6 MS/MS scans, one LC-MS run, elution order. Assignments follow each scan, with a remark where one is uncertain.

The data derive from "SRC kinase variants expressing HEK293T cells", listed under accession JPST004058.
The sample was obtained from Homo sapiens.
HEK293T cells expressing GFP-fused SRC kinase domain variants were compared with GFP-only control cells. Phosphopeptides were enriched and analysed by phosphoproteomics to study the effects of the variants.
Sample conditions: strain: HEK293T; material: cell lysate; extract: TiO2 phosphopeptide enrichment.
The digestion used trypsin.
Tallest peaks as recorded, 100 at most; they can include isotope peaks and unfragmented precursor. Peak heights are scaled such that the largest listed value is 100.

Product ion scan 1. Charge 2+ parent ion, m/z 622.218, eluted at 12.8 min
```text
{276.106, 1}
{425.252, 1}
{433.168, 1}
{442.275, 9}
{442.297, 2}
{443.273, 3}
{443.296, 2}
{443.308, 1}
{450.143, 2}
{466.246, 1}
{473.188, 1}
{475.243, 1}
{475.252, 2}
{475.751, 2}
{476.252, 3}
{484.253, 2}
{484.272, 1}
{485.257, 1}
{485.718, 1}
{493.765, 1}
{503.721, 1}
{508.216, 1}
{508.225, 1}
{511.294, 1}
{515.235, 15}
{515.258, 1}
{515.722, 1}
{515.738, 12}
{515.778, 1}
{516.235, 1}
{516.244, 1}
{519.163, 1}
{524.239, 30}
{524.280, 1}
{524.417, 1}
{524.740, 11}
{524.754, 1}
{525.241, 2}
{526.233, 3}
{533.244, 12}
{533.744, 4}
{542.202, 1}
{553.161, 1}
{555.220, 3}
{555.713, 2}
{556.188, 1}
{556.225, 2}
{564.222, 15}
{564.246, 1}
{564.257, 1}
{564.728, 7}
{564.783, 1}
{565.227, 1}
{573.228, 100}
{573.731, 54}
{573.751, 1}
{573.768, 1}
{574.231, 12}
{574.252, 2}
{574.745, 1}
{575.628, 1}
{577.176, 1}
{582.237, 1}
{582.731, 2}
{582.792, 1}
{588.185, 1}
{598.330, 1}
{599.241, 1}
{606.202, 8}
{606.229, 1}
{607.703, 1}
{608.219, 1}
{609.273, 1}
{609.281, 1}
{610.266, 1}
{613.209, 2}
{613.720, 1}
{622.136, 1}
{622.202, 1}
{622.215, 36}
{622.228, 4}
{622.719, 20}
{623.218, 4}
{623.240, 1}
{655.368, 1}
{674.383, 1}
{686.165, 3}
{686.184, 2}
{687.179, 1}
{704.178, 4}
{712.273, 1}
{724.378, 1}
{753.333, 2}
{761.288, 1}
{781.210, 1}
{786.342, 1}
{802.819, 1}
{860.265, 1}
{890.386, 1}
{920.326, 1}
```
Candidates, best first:
- S[+79.9663]RS[+79.9663]GSS[+79.9663]PGLR - more likely than not
- S[+79.9663]RSGS[+79.9663]S[+79.9663]PGLR - less likely
The peaks do not settle the modification site.
Assignments, assuming the first: y4-NH3 at 425.25, y4 at 442.28, b4-H3PO4 at 450.14, y5-H3PO4 at 511.29, precursor-H3PO4 2+ at 573.23, precursor-H3PO4 2+ 13C at 573.73, precursor-H3PO4 2+ 13C2 at 574.23, y6-H3PO4 at 598.33, y5 at 609.27, precursor-H2O 2+ at 613.21, precursor 2+ at 622.22, precursor 2+ 13C at 622.72, precursor 2+ 13C2 at 623.22, b6-H3PO4 at 704.18, y7 at 753.33, y8 at 920.33

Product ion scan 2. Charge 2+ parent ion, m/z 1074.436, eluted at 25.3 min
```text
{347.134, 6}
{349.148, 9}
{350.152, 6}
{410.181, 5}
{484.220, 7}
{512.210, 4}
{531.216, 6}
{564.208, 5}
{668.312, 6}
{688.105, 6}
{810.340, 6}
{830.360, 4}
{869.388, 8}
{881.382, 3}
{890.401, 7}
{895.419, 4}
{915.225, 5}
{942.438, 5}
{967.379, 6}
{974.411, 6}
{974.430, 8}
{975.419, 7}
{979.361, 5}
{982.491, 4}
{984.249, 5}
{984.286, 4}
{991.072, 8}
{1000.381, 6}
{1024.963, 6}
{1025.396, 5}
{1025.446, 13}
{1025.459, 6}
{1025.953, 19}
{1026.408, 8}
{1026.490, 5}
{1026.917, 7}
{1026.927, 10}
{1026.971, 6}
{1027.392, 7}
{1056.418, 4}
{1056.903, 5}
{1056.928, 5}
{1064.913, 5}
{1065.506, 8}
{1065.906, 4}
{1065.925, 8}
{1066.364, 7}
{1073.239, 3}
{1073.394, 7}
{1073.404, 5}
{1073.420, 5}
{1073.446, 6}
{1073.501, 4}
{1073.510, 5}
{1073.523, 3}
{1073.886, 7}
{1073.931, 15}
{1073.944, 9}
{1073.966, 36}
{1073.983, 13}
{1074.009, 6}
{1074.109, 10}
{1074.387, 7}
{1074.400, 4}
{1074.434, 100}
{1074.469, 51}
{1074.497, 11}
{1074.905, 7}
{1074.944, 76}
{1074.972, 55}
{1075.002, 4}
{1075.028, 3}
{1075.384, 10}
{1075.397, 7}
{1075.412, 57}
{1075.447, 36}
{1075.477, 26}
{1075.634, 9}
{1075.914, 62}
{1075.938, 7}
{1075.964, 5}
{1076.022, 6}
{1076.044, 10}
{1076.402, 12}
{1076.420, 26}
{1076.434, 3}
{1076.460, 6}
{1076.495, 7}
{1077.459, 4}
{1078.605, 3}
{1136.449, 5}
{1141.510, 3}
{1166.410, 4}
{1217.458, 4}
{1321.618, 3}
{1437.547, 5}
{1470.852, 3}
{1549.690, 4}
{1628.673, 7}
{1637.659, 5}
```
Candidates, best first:
- SFNYSPN[+0.9840]SSTSEVS[+79.9663]STSASK - less likely
- SFNYSPNSSTSEVSSTSAS[+79.9663]K selected as M+1 - less likely
Assignments, assuming the first: b3 at 349.15, a4 at 484.22, b4 at 512.21, b9-H2O at 967.38, y9 at 975.42, precursor-H3PO4 2+ at 1025.45, precursor-H3PO4 2+ 13C at 1025.95, y11-H3PO4 at 1065.51, precursor-NH3 2+ at 1065.93, precursor 2+ at 1074.43

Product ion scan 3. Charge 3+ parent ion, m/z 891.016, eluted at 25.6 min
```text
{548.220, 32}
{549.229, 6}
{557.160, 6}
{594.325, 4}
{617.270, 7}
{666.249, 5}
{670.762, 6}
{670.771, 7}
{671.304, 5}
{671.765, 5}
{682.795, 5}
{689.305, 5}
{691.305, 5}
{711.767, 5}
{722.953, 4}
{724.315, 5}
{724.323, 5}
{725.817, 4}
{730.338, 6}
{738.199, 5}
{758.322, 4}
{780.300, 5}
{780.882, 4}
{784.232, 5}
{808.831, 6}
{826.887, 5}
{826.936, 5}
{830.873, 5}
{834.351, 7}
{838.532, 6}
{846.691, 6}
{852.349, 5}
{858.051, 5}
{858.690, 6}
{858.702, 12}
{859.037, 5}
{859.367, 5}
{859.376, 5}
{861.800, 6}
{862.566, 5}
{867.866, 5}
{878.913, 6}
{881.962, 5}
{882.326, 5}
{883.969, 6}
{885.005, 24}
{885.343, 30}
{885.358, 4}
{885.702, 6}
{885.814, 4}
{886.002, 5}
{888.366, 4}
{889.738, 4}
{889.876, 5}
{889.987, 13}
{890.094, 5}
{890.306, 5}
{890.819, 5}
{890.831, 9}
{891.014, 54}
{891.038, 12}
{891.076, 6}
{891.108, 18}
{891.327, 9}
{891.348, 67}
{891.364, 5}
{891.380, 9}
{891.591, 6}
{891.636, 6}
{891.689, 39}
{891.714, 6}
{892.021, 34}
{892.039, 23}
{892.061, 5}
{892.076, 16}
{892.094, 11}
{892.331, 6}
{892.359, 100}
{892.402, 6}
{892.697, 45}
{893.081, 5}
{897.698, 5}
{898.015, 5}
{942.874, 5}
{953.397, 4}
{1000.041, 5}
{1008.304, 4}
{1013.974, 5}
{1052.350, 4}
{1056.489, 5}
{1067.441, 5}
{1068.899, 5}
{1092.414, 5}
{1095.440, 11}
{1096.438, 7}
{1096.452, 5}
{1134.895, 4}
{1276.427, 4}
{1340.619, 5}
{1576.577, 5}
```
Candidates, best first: no peptide assigned

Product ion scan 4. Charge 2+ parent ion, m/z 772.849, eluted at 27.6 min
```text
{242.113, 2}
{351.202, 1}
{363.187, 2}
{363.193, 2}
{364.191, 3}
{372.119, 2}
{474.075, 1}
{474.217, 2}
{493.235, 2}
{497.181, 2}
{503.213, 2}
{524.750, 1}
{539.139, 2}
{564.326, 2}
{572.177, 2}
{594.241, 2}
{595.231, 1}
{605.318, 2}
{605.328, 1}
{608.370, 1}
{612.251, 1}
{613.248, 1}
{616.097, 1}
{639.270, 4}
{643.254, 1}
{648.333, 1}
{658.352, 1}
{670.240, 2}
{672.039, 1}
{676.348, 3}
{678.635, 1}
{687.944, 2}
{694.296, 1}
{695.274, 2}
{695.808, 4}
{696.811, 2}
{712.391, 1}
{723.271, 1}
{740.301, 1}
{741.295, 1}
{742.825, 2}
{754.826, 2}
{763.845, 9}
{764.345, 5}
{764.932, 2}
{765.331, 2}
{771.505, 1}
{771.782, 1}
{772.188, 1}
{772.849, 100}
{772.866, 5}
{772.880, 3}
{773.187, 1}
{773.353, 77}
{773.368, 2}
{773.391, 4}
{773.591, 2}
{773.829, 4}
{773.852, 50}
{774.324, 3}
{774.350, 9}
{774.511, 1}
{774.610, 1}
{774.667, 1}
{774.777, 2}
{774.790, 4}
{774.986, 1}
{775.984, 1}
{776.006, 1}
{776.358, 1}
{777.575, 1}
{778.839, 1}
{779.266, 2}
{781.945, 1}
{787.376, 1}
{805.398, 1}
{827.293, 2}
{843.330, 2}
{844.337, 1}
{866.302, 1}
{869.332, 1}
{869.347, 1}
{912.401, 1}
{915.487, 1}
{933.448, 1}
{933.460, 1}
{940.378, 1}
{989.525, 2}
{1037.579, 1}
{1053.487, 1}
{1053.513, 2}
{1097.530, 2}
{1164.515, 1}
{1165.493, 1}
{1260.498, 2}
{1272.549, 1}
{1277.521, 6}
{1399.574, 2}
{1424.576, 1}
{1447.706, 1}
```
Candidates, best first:
- PGLTY[+79.9663]QEALESEK - almost certain
Modifications: phosphorylation on Y5; Calculated mass: 1543.6807 Da
Assignments: b4-H2O at 351.20, y3 at 363.19, y4-H2O at 474.22, internal-Y[+79.9663]QEA at 572.18, b5-H2O at 594.24, y5 at 605.32, b5 at 612.25, y10 2+ at 639.27, y6-H2O at 658.35, y6 at 676.35, y11 2+ at 695.81, b6-NH3 at 723.27, b6 at 740.30, precursor-H2O 2+ at 763.85, precursor-H2O 2+ 13C at 764.35, precursor 2+ at 772.85, y7-H2O at 787.38, y7 at 805.40, b7 at 869.35, y8 at 933.45, b8 at 940.38, b10-H2O at 1164.52, b10-NH3 at 1165.49, y10-NH3 at 1260.50, y10 at 1277.52

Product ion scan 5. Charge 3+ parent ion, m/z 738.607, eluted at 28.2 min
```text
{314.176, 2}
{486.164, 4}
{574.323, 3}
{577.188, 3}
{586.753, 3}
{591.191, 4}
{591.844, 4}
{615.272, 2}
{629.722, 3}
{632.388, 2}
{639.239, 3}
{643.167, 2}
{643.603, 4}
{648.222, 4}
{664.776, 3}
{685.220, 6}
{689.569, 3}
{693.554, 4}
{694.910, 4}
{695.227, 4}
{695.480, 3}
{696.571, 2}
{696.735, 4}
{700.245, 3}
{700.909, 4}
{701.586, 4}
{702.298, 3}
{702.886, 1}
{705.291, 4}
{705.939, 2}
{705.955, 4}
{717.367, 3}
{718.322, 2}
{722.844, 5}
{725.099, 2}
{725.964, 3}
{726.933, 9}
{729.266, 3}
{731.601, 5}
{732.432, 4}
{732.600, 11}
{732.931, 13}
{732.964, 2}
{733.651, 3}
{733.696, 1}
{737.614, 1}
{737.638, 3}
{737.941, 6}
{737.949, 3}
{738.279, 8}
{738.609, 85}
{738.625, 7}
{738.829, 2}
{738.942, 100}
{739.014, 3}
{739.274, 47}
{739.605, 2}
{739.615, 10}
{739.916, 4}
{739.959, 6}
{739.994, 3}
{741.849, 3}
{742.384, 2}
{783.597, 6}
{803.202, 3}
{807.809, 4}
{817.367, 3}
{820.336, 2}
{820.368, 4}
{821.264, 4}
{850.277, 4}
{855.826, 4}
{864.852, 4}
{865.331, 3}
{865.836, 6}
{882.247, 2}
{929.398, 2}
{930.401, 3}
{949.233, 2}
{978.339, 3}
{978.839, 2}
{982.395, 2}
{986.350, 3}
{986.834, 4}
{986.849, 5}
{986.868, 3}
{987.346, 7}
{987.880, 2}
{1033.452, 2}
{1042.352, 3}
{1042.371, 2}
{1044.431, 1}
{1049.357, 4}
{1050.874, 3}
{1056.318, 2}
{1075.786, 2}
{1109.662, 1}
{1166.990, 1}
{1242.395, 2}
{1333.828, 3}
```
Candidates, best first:
- LEY[+79.9663]NY[+79.9663]NSHNVY[+79.9663]IMADK - less likely
Assignments: b3 at 486.16, b8 2+ at 591.19, b9 2+ at 648.22, precursor-H3PO4 3+ at 705.96, precursor-H2O 3+ at 732.60, precursor-H2O 3+ 13C at 732.93, precursor 3+ at 738.61, precursor 3+ 13C at 738.94, precursor 3+ 13C2 at 739.27, precursor 3+ 13C3 at 739.61, precursor 3+ 13C3 at 739.62, y12 2+ at 807.81, y6 at 820.34, y13-H2O 2+ at 855.83, y14 2+ at 986.35, y14 2+ 13C at 986.85, y14 2+ 13C2 at 987.35, y8 at 1033.45, y15-NH3 2+ at 1042.35, y15 2+ at 1050.87

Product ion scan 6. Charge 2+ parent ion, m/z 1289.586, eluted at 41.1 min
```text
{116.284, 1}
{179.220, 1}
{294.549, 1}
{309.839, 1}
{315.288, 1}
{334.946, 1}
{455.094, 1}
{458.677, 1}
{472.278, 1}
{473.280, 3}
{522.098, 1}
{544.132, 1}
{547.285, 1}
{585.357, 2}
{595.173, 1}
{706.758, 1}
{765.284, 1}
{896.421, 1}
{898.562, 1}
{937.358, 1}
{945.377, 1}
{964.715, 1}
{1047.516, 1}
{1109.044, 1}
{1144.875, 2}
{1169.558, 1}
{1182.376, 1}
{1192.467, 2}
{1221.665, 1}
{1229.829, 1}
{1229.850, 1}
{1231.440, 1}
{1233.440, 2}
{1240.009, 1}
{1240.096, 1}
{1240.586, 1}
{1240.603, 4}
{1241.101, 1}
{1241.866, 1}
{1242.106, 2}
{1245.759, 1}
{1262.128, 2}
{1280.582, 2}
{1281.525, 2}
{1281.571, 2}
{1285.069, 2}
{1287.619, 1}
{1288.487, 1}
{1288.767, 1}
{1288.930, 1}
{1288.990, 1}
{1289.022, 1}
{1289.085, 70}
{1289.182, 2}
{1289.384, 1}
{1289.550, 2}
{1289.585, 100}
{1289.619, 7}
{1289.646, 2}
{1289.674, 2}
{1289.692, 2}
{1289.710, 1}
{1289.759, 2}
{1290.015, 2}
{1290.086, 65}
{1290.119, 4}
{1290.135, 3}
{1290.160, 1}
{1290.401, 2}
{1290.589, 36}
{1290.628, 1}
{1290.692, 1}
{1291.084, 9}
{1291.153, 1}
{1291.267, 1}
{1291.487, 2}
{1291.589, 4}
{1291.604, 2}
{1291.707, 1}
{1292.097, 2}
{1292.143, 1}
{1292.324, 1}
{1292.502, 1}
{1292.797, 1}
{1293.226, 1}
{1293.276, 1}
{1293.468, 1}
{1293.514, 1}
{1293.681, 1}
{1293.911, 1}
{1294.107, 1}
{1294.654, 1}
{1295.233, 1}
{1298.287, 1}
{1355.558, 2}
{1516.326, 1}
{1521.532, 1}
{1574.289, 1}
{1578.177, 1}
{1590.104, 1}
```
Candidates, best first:
- ALSSLHGDDQDS[+79.9663]EDEVLTIPEVK selected as M+1 - less likely
- ALSS[+79.9663]LHGDDQDSEDEVLTIPEVK selected as M+1 - less likely
The peaks do not settle the modification site.
Assignments, assuming the first: b5 at 472.28, y5 at 585.36, b9 at 896.42, y8 at 898.56, precursor-H3PO4 2+ at 1240.10, precursor-H3PO4 2+ 13C at 1240.60, precursor-H3PO4 2+ 13C2 at 1241.10, precursor-NH3 2+ at 1280.58, precursor 2+ at 1289.09